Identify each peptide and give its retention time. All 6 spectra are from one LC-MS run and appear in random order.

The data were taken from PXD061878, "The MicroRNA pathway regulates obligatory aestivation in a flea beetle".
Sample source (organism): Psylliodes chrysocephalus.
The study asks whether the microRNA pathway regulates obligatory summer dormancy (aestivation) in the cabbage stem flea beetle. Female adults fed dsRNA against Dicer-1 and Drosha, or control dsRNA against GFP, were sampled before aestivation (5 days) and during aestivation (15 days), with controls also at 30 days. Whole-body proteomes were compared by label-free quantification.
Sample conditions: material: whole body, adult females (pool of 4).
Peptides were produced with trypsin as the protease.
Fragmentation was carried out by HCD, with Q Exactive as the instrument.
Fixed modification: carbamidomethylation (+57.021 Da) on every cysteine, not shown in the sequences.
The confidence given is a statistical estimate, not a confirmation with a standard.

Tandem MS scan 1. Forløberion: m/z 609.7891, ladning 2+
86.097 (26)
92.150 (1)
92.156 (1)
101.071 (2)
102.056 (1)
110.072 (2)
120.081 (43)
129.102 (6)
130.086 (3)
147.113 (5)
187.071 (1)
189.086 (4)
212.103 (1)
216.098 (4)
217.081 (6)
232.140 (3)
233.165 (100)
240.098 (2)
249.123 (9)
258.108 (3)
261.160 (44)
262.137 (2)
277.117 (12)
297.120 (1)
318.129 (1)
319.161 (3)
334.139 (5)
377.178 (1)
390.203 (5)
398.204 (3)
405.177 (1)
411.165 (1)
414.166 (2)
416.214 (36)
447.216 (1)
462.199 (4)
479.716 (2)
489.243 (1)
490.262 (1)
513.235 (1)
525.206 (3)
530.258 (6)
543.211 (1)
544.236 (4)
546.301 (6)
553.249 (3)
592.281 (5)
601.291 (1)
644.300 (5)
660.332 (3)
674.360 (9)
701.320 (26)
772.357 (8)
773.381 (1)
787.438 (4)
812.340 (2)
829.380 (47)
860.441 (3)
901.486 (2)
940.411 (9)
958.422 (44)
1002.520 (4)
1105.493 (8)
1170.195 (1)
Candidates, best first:
1. LFEGAGNNPGDK (secure, 99%)
Peak assignments: L/I immonium = 86.10; E immonium = 102.06; F immonium = 120.08; y1-H2O = 129.10; y1-NH3 = 130.09; y1 = 147.11; EG internal = 187.07; NP internal = 212.10; a2 = 233.17; EGA-H2O internal = 240.10; FE-CO internal = 249.12; EGA internal = 258.11; b2 = 261.16; y2 = 262.14; FE internal = 277.12; y3 = 319.16; FEG internal = 334.14; b3 = 390.20; y4-H2O = 398.20; FEGA internal = 405.18; y4 = 416.21; y10^2+ = 479.72; y5-NH3 = 513.24; y5 = 530.26; y11^2+ = 553.25; y6 = 644.30; y7 = 701.32; y8 = 772.36; y9 = 829.38; b10-NH3 = 940.41; y10 = 958.42; y11 = 1105.49
tR = 19.4 min

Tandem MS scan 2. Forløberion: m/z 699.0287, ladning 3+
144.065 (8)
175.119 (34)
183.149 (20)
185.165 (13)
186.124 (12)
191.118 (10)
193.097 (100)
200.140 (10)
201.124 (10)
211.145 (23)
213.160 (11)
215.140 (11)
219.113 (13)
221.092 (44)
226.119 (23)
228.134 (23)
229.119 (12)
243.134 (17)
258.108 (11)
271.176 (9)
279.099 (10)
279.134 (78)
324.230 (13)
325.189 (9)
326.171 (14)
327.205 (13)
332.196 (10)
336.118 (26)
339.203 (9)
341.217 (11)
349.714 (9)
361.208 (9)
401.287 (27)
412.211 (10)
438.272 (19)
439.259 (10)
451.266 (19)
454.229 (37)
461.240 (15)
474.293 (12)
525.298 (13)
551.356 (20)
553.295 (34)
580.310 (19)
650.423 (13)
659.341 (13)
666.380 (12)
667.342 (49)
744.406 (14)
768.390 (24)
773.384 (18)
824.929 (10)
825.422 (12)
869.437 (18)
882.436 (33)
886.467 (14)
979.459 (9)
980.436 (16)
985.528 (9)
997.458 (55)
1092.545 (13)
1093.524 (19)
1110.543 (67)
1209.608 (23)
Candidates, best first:
1. GYDPLLNLVLDNTSEYLR (secure, 99%)
Peak assignments: y1 = 175.12; PL-CO internal = 183.15; LV-CO internal = 185.17; a2 = 193.10; LN-CO internal = 200.14; LD-CO internal = 201.12; PL internal = 211.15; LV internal = 213.16; b2 = 221.09; LN internal = 228.13; LD internal = 229.12; y2-NH3 = 271.18; YD internal = 279.10; PLL internal = 324.23; DPL internal = 326.17; NLV internal = 327.21; b3 = 336.12; LLN internal = 341.22; PLLN internal = 438.27; y3 = 451.27; PLLNL internal = 551.36; y4 = 580.31; PLLNLV internal = 650.42; b6 = 659.34; y5 = 667.34; y6 = 768.39; b7 = 773.38; b8-NH3 = 869.44; y7 = 882.44; b8 = 886.47; y8-NH3 = 980.44; b9 = 985.53; y8 = 997.46; y9-NH3 = 1093.52; y9 = 1110.54; y10 = 1209.61
tR = 85.2 min

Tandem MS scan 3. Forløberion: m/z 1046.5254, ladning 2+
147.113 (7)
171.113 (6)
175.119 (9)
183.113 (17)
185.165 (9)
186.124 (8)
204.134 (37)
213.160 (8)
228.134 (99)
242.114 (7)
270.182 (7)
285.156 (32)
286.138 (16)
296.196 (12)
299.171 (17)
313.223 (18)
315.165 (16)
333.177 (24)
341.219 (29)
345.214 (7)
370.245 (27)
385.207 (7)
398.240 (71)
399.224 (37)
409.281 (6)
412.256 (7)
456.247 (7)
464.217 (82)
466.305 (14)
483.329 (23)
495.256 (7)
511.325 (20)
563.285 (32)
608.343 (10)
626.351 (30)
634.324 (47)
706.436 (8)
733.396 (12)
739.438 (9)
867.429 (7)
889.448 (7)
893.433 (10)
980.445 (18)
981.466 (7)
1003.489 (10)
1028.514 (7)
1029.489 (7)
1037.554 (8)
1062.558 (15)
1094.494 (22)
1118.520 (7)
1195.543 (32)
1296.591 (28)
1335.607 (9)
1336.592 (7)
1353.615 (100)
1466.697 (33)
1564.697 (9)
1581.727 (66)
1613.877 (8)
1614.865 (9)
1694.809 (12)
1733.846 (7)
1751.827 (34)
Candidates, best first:
1. GAVIGIDLGTTNSCVAVMEGK (secure, 99%)
Peak assignments: y1 = 147.11; AV internal = 171.11; VI-CO internal = 185.17; y2-H2O = 186.12; y2 = 204.13; VI internal = 213.16; b3 = 228.13; VIG internal = 270.18; GID internal = 286.14; a4 = 313.22; y3-H2O = 315.17; y3 = 333.18; b4 = 341.22; a5 = 370.25; b5 = 398.24; IGID internal = 399.22; y4 = 464.22; a6 = 483.33; b6 = 511.33; y5 = 563.29; b7-H2O = 608.34; b7 = 626.35; y6 = 634.32; y7 = 733.40; b8 = 739.44; y10 = 1094.49; y11 = 1195.54; y12 = 1296.59; y13-H2O = 1335.61; y13-NH3 = 1336.59; y13 = 1353.62; y14 = 1466.70; y15-NH3 = 1564.70; y15 = 1581.73; y16 = 1694.81; y17 = 1751.83
tR = 63.2 min

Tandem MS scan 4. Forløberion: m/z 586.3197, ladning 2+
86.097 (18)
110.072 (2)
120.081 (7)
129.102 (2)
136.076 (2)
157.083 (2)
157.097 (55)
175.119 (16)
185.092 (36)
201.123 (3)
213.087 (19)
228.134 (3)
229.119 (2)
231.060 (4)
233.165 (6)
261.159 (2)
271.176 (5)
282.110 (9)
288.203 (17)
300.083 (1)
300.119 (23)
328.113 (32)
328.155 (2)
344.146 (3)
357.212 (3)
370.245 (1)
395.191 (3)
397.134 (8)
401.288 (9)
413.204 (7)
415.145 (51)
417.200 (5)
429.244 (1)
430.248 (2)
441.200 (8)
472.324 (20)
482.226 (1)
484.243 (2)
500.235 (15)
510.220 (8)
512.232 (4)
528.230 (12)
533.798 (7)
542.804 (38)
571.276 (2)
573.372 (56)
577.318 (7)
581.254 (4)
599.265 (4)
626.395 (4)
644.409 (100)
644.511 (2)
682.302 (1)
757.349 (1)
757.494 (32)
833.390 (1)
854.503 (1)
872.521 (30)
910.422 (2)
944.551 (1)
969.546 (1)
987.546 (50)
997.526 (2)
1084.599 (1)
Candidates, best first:
1. SPDDLATAILR (secure, 99%)
Peak assignments: L/I immonium = 86.10; a2 = 157.10; y1 = 175.12; b2 = 185.09; DL-CO internal = 201.12; PD internal = 213.09; DL internal = 229.12; DD internal = 231.06; y2-NH3 = 271.18; b3-H2O = 282.11; y2 = 288.20; b3 = 300.12; PDD internal = 328.11; DDL internal = 344.15; LATA internal = 357.21; y7-H2O^2+ = 370.25; b4-H2O = 397.13; y3 = 401.29; b4 = 415.15; PDDL internal = 441.20; y4 = 472.32; a5 = 500.24; b5-H2O = 510.22; PDDLA internal = 512.23; b5 = 528.23; y10-H2O^2+ = 533.80; y10^2+ = 542.80; a6 = 571.28; y5 = 573.37; precursor-H2O^2+ = 577.32; b6-H2O = 581.25; b6 = 599.27; y6-H2O = 626.40; y6 = 644.41; b7-H2O = 682.30; y7 = 757.49; y8-H2O = 854.50; y8 = 872.52; y9 = 987.55; b10 = 997.53; y10 = 1084.60
tR = 53.7 min

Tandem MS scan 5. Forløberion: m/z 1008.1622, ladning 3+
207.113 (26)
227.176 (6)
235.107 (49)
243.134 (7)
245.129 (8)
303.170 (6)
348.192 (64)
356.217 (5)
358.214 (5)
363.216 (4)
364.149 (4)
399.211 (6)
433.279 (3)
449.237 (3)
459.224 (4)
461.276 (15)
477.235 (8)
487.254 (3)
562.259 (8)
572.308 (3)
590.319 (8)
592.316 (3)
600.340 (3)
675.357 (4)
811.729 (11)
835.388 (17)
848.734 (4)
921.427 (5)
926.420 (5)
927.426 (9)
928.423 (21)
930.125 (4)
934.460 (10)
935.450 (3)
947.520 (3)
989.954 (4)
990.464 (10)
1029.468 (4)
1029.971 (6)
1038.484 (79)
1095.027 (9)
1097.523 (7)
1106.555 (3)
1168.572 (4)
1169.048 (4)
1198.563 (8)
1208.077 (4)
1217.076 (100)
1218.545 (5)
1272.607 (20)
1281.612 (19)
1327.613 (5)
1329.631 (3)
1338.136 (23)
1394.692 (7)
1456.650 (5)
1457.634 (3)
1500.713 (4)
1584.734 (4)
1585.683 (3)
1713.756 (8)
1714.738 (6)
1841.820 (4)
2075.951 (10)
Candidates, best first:
1. SFIIEPFIPHKEQEETYVCIYSHR (secure, 99%)
Peak assignments: a2 = 207.11; II internal = 227.18; b2 = 235.11; IE internal = 243.13; PF internal = 245.13; b3 = 348.19; IIE internal = 356.22; PFI internal = 358.21; PHK internal = 363.22; y3 = 399.21; a4 = 433.28; y7-NH3^2+ = 459.22; b4 = 461.28; IEPF internal = 487.25; b5-H2O = 572.31; b5 = 590.32; y5 = 675.36; y6 = 835.39; y14^2+ = 921.43; y22^3+ = 930.13; y7 = 934.46; b8 = 947.52; y15^2+ = 989.95; y16-H2O^2+ = 1029.47; y16-NH3^2+ = 1029.97; y16^2+ = 1038.48; y17^2+ = 1095.03; y8 = 1097.52; y18^2+ = 1168.57; y9 = 1198.56; y19-H2O^2+ = 1208.08; y19^2+ = 1217.08; y20-H2O^2+ = 1272.61; y20^2+ = 1281.61; y10 = 1327.61; y21-NH3^2+ = 1329.63; y21^2+ = 1338.14; y22^2+ = 1394.69; y11 = 1456.65; y12 = 1584.73; y13 = 1713.76; y16 = 2075.95
tR = 53.5 min

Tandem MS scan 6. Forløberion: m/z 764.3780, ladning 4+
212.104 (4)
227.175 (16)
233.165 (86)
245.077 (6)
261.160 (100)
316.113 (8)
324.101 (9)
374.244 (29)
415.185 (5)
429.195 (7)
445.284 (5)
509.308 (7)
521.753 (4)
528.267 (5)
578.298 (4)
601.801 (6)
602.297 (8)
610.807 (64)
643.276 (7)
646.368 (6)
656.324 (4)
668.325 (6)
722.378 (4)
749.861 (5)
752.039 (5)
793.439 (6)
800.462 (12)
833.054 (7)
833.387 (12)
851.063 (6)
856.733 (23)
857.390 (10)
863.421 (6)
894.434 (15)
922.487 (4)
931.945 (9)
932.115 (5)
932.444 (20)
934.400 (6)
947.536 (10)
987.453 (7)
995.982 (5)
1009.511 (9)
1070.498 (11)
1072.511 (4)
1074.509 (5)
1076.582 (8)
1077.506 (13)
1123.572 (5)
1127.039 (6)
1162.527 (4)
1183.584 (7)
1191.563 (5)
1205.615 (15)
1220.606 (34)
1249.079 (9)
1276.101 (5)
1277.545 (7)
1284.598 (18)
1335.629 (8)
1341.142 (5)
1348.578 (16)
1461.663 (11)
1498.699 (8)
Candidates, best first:
1. LFILADEVYQHNIYDPNSEFHSFKK (secure, 99%)
Peak assignments: PN internal = 212.10; IL internal = 227.18; a2 = 233.17; DE internal = 245.08; b2 = 261.16; ADE internal = 316.11; b3 = 374.24; ADEV internal = 415.19; LADE internal = 429.20; FILA internal = 445.28; y4 = 509.31; y10-H2O^2+ = 601.80; y10-NH3^2+ = 602.30; y10^2+ = 610.81; y5 = 646.37; y11^2+ = 668.33; b12^2+ = 722.38; y12^2+ = 749.86; y6 = 793.44; y20^3+ = 833.05; y20^3+ iso1 = 833.39; y21^3+ = 856.73; y14^2+ = 863.42; y22^3+ = 894.43; y7 = 922.49; y15^2+ = 931.95; y23^3+ = 932.12; y15^2+ iso1 = 932.44; y16-NH3^2+ = 987.45; y16^2+ = 995.98; y8 = 1009.51; y17^2+ = 1077.51; y18^2+ = 1127.04; y19^2+ = 1191.56; y10 = 1220.61; y20^2+ = 1249.08; y21^2+ = 1284.60; y11 = 1335.63; y22^2+ = 1341.14; y12 = 1498.70
tR = 56.2 min